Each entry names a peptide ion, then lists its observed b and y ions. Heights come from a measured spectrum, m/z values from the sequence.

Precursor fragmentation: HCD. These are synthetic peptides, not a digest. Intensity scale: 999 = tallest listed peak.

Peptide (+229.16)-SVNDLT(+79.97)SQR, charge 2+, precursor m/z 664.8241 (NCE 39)
mz=175.119 i=999 label=y1
mz=303.178 i=50 label=y2
mz=317.202 i=180 label=b1
mz=390.210 i=150 label=y3
mz=416.271 i=120 label=b2
mz=530.314 i=100 label=b3
mz=645.341 i=799 label=b4

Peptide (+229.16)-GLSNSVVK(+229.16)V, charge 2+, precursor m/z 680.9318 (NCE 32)
mz=287.192 i=160 label=b1
mz=400.276 i=310 label=b2
mz=475.344 i=340 label=y2
mz=487.308 i=140 label=b3
mz=574.413 i=260 label=y3
mz=601.351 i=160 label=b4
mz=622.392 i=999 label=b8++
mz=673.481 i=120 label=y4
mz=688.383 i=180 label=b5
mz=760.513 i=130 label=y5
mz=787.451 i=210 label=b6
mz=874.556 i=80 label=y6
mz=886.520 i=200 label=b7
mz=961.588 i=170 label=y7
mz=1074.672 i=50 label=y8

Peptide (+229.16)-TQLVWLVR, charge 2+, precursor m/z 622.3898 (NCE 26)
mz=175.119 i=999 label=y1
mz=274.187 i=40 label=y2
mz=331.218 i=280 label=b1
mz=387.271 i=60 label=y3
mz=459.276 i=130 label=b2
mz=572.361 i=160 label=b3
mz=573.351 i=160 label=y4
mz=671.429 i=500 label=b4
mz=672.419 i=180 label=y5
mz=785.503 i=130 label=y6
mz=857.508 i=440 label=b5
mz=913.562 i=280 label=y7
mz=970.592 i=509 label=b6
mz=1069.661 i=619 label=b7

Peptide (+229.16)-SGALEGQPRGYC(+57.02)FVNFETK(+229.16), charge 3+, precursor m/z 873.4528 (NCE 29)
mz=317.202 i=322 label=b1
mz=374.224 i=129 label=b2
mz=376.276 i=902 label=y1
mz=445.261 i=354 label=b3
mz=477.323 i=774 label=y2
mz=558.345 i=354 label=b4
mz=563.314 i=322 label=b9++
mz=606.366 i=387 label=y3
mz=687.387 i=838 label=b5
mz=744.409 i=161 label=b6
mz=753.434 i=387 label=y4
mz=826.906 i=193 label=b13++
mz=867.477 i=999 label=y5
mz=872.468 i=902 label=b7
mz=876.440 i=193 label=b14++
mz=933.462 i=419 label=b15++
mz=966.485 i=838 label=y14++
mz=1006.996 i=226 label=b16++
mz=1031.007 i=193 label=y15++
mz=1071.517 i=644 label=b17++
mz=1087.549 i=193 label=y16++
mz=1113.614 i=193 label=y7
mz=1122.041 i=129 label=b18++
mz=1123.067 i=290 label=y17++
mz=1151.578 i=290 label=y18++
mz=1273.645 i=161 label=y8
mz=1493.730 i=161 label=y10

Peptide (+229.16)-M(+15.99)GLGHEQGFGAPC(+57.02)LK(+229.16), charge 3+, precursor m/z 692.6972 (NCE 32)
mz=325.199 i=40 label=y3++
mz=371.199 i=120 label=b5++
mz=373.725 i=340 label=y4++
mz=376.276 i=140 label=y1
mz=409.244 i=20 label=y5++
mz=435.721 i=160 label=b6++
mz=489.360 i=120 label=y2
mz=499.750 i=220 label=b7++
mz=528.261 i=320 label=b8++
mz=547.311 i=40 label=b3
mz=601.795 i=120 label=b9++
mz=604.333 i=60 label=b4
mz=630.306 i=460 label=b10++
mz=649.390 i=140 label=y3
mz=665.824 i=240 label=b11++
mz=741.392 i=70 label=b5
mz=746.443 i=999 label=y4
mz=817.480 i=90 label=y5
mz=870.434 i=60 label=b6
mz=874.502 i=240 label=y6
mz=998.493 i=10 label=b7
mz=1021.570 i=60 label=y7
mz=1078.592 i=110 label=y8
mz=1206.650 i=30 label=y9
mz=1259.604 i=10 label=b10
mz=1330.641 i=40 label=b11

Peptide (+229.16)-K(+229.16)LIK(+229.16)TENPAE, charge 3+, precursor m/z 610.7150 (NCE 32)
mz=148.060 i=147 label=y1
mz=219.098 i=147 label=y2
mz=294.218 i=176 label=b1++
mz=316.150 i=734 label=y3
mz=350.760 i=206 label=b2++
mz=407.302 i=235 label=b3++
mz=430.193 i=88 label=y4
mz=585.931 i=206 label=b4++
mz=587.428 i=59 label=b1
mz=636.455 i=59 label=b5++
mz=700.976 i=294 label=b6++
mz=757.997 i=999 label=b7++
mz=842.042 i=59 label=b9++
mz=1017.541 i=59 label=y7

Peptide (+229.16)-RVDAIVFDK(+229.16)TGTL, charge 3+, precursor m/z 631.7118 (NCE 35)
mz=132.102 i=50 label=y1
mz=193.639 i=20 label=b1++
mz=233.150 i=80 label=y2
mz=300.687 i=999 label=b3++
mz=336.206 i=280 label=b4++
mz=392.748 i=380 label=b5++
mz=442.282 i=400 label=b6++
mz=515.816 i=90 label=b7++
mz=573.329 i=450 label=b8++
mz=671.404 i=80 label=b4
mz=748.477 i=180 label=y5
mz=751.958 i=110 label=b9++
mz=784.488 i=150 label=b5
mz=802.482 i=50 label=b10++
mz=830.993 i=80 label=b11++
mz=863.504 i=160 label=y6
mz=883.556 i=100 label=b6
mz=1010.572 i=240 label=y7
mz=1109.640 i=80 label=y8
mz=1145.652 i=50 label=b8
mz=1293.762 i=60 label=y10

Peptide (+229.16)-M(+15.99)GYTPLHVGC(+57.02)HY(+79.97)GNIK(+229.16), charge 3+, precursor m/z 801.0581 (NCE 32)
mz=376.276 i=839 label=y1
mz=377.206 i=140 label=b1
mz=520.760 i=470 label=y6++
mz=523.271 i=500 label=b7++
mz=572.805 i=210 label=b8++
mz=600.775 i=130 label=y7++
mz=601.315 i=190 label=b9++
mz=603.403 i=150 label=y3
mz=629.286 i=999 label=y8++
mz=660.424 i=559 label=y4
mz=678.820 i=909 label=y9++
mz=681.331 i=120 label=b10++
mz=698.338 i=170 label=b4
mz=747.350 i=599 label=y10++
mz=749.860 i=150 label=b11++
mz=795.391 i=809 label=b5
mz=852.418 i=320 label=y12++
mz=902.942 i=210 label=y13++
mz=903.454 i=480 label=y5
mz=908.475 i=509 label=b6
mz=1012.984 i=160 label=y15++
mz=1040.513 i=220 label=y6
mz=1045.534 i=310 label=b7
mz=1144.602 i=120 label=b8
mz=1201.624 i=120 label=b9
mz=1257.565 i=430 label=y8

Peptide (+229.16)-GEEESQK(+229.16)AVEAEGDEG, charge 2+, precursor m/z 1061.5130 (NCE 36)
mz=205.082 i=50 label=y2
mz=287.192 i=200 label=b1
mz=416.234 i=380 label=b2
mz=506.173 i=50 label=y5
mz=545.277 i=400 label=b3
mz=577.210 i=50 label=y6
mz=659.356 i=869 label=b8++
mz=674.319 i=460 label=b4
mz=708.890 i=699 label=b9++
mz=761.352 i=160 label=b5
mz=773.412 i=999 label=b10++
mz=808.930 i=380 label=b11++
mz=873.452 i=490 label=b12++
mz=889.410 i=290 label=b6
mz=901.962 i=140 label=b13++
mz=959.476 i=350 label=b14++
mz=1233.616 i=170 label=y10
mz=1246.668 i=150 label=b7
mz=1317.705 i=180 label=b8
mz=1448.707 i=60 label=y12